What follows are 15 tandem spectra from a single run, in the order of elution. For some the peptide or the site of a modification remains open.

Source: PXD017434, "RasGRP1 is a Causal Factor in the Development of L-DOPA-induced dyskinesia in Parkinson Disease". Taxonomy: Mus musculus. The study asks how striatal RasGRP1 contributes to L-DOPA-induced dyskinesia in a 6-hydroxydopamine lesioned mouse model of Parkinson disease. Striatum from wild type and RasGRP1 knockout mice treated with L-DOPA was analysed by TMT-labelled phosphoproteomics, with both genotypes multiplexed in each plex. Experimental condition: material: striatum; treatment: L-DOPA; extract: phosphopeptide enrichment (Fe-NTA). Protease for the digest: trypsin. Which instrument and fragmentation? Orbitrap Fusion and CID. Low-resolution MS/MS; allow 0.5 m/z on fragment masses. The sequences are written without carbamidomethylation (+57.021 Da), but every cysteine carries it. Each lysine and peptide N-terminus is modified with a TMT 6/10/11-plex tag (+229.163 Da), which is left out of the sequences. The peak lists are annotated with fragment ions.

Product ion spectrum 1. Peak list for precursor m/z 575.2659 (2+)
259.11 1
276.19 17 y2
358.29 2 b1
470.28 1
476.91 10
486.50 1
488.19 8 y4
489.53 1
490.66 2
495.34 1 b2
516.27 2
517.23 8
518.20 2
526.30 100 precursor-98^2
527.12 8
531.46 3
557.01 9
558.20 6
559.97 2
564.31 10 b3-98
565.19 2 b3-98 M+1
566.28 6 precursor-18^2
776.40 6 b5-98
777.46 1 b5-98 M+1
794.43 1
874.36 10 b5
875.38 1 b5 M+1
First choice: QHS(ph)PDTR
Confidence: firm
Lower-ranked matches: none in contention

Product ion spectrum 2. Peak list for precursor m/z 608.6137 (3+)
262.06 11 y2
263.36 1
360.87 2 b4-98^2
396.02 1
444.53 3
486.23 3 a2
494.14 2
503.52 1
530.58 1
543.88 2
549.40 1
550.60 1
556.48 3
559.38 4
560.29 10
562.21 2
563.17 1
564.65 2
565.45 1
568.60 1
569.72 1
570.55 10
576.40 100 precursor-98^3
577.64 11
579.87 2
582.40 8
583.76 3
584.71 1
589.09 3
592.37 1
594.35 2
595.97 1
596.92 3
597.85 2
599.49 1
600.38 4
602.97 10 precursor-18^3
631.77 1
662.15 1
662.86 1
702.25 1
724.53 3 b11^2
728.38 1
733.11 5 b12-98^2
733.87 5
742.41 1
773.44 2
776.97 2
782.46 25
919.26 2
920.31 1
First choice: QRS(ph)HSAGEVGEDSR
Confidence: fair
Lower-ranked matches: QRSHS(ph)AGEVGEDSR - speculative
From protein: E3 ubiquitin-protein ligase HECW2 (Hecw2, Q6I6G8); Residues: 1044-1057

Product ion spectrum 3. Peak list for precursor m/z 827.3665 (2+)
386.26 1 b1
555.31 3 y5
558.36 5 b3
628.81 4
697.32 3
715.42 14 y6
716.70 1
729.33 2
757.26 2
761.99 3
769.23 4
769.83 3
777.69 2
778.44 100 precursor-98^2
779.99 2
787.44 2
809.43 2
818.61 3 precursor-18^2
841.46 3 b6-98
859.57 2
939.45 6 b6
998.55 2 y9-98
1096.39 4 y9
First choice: RGDS(ph)VDCPPEGR
Confidence: good
Lower-ranked matches: none in contention
From protein: Voltage-dependent calcium channel beta subunit-associated regulatory protein (Cbarp, Q66L44); Residues: 607-618

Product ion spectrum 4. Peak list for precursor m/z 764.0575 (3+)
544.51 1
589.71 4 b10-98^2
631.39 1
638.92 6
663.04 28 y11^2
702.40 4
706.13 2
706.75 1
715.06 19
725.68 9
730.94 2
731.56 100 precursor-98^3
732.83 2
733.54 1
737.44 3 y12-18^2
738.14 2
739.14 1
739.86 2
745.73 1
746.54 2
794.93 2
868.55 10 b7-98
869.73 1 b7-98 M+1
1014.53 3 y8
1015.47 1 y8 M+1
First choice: ENSAAPS(ph)PGRPQSASPAK
Confidence: fair
Lower-ranked matches: ENS(ph)AAPSPGRPQSASPAK - speculative
From protein: Paralemmin-1 (Palm, Q9Z0P4); Residues: 110-127

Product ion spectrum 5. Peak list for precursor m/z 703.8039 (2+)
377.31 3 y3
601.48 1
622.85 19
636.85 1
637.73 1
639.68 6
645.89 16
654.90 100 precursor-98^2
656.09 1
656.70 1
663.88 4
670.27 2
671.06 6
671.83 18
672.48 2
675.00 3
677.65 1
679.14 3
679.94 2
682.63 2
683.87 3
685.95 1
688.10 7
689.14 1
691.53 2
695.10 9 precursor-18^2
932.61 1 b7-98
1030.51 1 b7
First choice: GLNSS(ph)M(ox)DMAR
Confidence: fair
Lower-ranked matches: GLNS(ph)SM(ox)DMAR - speculative
From protein: Ras/Rap GTPase-activating protein SynGAP (Syngap1, F6SEU4); Residues: 776-785

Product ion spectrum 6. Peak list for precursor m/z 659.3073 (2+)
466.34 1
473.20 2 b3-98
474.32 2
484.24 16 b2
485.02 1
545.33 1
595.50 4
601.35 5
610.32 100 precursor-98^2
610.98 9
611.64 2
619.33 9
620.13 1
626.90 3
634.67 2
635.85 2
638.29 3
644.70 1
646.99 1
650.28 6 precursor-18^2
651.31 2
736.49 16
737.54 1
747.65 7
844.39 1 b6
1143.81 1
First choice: S(ph)SSMAAGLER
Confidence: speculative
Lower-ranked matches: SS(ph)SMAAGLER - speculative; SSS(ph)MAAGLER - speculative
From protein: BAR/IMD domain-containing adapter protein 2 (Baiap2, Q8BKX1); Residues: 365-374

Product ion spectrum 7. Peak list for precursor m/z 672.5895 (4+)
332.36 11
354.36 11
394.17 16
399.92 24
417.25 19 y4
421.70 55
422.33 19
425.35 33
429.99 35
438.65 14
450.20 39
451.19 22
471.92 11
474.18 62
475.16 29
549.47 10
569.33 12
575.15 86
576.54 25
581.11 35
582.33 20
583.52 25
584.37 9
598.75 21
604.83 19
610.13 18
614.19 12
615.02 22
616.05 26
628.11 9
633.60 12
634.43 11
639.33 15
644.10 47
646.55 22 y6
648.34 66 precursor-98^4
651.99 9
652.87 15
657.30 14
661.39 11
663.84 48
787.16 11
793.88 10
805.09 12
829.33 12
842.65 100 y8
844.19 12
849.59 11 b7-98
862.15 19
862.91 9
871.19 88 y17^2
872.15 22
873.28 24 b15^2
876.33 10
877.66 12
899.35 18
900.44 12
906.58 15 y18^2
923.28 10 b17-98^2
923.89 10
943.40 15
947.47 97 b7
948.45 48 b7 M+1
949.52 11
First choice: LPS(ph)PTAAPQQSASQATPVTQGQGR
Confidence: good
Lower-ranked matches: none in contention
From protein: Synapsin-1 (Syn1, O88935); Residues: 508-531

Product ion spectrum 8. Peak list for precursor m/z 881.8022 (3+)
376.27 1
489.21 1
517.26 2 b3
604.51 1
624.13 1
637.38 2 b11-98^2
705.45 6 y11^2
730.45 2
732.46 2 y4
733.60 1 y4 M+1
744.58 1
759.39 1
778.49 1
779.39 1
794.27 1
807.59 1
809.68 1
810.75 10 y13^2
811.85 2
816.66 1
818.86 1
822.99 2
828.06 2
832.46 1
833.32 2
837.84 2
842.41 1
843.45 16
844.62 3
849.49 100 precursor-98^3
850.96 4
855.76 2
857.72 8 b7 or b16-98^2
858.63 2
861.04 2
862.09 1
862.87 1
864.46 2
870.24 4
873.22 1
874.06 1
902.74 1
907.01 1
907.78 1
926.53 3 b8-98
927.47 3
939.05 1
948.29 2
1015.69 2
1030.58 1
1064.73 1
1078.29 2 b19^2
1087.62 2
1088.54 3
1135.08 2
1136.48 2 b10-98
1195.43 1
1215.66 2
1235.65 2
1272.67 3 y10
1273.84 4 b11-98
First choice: TVSPGSVS(ph)PIHGQGQAVENLK
Confidence: good
Lower-ranked matches: TVSPGS(ph)VSPIHGQGQAVENLK - speculative

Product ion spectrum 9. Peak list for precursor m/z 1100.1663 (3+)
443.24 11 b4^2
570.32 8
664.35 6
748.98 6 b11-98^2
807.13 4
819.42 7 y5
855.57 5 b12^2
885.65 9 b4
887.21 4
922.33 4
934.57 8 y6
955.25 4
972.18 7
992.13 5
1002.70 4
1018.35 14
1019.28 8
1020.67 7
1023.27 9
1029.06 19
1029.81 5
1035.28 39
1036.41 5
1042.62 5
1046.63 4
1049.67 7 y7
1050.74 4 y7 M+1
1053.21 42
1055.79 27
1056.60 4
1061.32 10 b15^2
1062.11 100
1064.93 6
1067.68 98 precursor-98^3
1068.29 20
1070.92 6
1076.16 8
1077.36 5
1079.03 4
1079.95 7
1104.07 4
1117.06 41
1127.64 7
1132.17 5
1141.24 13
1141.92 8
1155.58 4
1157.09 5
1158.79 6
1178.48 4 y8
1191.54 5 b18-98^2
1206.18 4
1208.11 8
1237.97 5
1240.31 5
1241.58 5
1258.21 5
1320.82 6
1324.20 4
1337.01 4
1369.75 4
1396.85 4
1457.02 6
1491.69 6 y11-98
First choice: NLAKPGVTSTS(ph)DS(ph)EDEDDQEGEK
Confidence: speculative
Lower-ranked matches: NLAKPGVTS(ph)TSDS(ph)EDEDDQEGEK - speculative; NLAKPGVT(ph)STSDS(ph)EDEDDQEGEK - speculative; NLAKPGVTST(ph)SDS(ph)EDEDDQEGEK - speculative
From protein: PC4 and SFRS1-interacting protein (Psip1, Q99JF8); Residues: 262-284

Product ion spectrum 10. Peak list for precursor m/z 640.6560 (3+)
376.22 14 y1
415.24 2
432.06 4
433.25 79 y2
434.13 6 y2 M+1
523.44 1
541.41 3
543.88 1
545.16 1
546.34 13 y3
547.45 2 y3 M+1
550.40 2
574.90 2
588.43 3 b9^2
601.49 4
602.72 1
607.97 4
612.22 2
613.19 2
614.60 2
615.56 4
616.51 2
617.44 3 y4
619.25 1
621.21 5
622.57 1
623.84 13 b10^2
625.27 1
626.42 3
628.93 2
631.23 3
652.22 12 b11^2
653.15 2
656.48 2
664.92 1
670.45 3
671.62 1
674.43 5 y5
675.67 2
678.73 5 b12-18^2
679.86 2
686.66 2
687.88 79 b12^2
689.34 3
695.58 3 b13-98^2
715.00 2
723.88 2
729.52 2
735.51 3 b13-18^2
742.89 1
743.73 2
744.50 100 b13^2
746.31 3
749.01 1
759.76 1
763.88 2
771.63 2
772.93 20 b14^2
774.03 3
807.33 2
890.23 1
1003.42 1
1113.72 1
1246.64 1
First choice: SSSST(ph)MLDGAGALGK
Confidence: speculative
Lower-ranked matches: SSSS(ph)TMLDGAGALGK - speculative; SSS(ph)STMLDGAGALGK - speculative; SS(ph)SSTMLDGAGALGK - speculative
From protein: Membrane-associated phosphatidylinositol transfer protein 2 (Pitpnm2, Q6ZPQ6); Residues: 686-700

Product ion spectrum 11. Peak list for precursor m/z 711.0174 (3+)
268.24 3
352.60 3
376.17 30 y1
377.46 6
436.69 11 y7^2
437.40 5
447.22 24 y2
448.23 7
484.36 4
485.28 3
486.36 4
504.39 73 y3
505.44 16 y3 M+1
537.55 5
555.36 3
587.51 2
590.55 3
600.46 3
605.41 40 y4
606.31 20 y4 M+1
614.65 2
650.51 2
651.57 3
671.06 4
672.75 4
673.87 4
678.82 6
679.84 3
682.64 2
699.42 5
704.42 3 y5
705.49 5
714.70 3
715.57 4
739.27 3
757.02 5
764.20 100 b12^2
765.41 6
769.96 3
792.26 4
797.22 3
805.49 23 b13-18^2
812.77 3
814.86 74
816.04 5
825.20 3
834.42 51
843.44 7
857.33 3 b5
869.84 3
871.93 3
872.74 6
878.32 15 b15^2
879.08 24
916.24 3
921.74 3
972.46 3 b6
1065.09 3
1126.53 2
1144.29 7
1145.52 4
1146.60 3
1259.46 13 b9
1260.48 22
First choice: MSES(ph)LDTADPAVTGAK
Confidence: good
Lower-ranked matches: MS(ph)ESLDTADPAVTGAK - speculative
From protein: Ras-related protein Rab-3A (Rab3a, P63011); Residues: 187-202

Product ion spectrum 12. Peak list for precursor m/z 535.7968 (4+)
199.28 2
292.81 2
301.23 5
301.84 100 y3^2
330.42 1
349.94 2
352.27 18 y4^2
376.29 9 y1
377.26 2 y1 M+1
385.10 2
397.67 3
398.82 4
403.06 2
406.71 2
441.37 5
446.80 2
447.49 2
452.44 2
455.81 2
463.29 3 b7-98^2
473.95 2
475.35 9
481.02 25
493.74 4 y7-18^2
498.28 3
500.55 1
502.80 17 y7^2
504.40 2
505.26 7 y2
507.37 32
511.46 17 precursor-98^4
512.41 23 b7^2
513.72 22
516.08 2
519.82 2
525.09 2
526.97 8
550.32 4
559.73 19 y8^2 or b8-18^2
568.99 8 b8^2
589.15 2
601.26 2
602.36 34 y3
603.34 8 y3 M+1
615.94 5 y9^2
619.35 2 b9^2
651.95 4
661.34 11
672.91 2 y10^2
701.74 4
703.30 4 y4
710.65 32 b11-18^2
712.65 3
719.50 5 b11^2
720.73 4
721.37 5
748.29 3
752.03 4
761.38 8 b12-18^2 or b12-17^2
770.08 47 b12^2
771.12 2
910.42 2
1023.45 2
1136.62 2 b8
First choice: GIS(ph)QTNLITTVTPEK
Confidence: fair
Lower-ranked matches: GISQT(ph)NLITTVTPEK - speculative

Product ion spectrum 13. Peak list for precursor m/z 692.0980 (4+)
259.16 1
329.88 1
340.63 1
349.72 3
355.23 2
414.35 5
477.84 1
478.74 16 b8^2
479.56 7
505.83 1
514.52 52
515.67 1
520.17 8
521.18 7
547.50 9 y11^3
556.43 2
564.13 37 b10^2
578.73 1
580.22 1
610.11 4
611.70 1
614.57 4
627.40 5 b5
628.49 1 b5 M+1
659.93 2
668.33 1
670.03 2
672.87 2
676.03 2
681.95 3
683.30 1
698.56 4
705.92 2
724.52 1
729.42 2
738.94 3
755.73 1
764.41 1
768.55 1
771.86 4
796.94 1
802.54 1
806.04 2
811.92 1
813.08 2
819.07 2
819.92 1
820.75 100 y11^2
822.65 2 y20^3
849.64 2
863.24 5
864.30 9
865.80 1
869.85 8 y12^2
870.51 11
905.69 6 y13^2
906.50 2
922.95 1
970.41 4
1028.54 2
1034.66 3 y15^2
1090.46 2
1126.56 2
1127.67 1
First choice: ASPAAAEEAVPEWASCLKS(ph)PR
Confidence: good
Lower-ranked matches: ASPAAAEEAVPEWAS(ph)CLKSPR - speculative
From protein: Synaptopodin (Synpo, Q8CC35); Residues: 671-691

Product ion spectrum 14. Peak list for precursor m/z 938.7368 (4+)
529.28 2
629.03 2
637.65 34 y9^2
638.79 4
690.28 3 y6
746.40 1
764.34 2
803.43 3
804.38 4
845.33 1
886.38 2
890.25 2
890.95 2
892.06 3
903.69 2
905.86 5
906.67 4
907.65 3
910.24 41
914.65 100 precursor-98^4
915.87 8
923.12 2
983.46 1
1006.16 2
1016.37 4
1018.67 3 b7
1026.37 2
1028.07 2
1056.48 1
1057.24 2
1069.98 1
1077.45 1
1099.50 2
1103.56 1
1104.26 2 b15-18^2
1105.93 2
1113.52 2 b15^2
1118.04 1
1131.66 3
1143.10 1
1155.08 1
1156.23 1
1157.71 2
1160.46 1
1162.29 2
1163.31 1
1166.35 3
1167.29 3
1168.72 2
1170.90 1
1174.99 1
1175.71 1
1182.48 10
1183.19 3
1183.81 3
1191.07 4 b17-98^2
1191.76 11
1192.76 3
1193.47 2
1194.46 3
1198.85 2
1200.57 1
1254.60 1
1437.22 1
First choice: VAEQTFIKDDYLETLSS(ph)PKECGLGQR
Confidence: good
Lower-ranked matches: VAEQTFIKDDYLETLS(ph)SPKECGLGQR - speculative
From protein: SH3-containing GRB2-like protein 3-interacting protein 1 (Sgip1, Q8VD37); Residues: 382-407

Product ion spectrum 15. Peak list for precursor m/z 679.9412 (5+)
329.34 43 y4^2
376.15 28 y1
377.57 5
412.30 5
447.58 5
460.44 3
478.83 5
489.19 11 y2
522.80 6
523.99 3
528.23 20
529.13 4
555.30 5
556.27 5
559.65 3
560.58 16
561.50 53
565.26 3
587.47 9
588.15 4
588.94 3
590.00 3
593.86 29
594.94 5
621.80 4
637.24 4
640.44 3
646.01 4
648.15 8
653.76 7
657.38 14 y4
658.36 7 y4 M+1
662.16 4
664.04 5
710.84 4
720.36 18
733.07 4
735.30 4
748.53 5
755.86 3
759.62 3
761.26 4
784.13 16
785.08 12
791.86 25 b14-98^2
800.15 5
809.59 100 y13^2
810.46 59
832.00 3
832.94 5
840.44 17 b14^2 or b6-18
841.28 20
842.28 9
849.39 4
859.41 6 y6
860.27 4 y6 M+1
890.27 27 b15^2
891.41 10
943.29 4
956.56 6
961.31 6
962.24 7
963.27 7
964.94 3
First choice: QVSVTNDGS(ph)QLGALVPSECGDLSDPALK
Confidence: tentative
Lower-ranked matches: QVS(ph)VTNDGSQLGALVPSECGDLSDPALK - speculative; QVSVT(ph)NDGSQLGALVPSECGDLSDPALK - speculative
From protein: IQ motif and SEC7 domain-containing protein 1 (Iqsec1, Q8R0S2); Residues: 195-222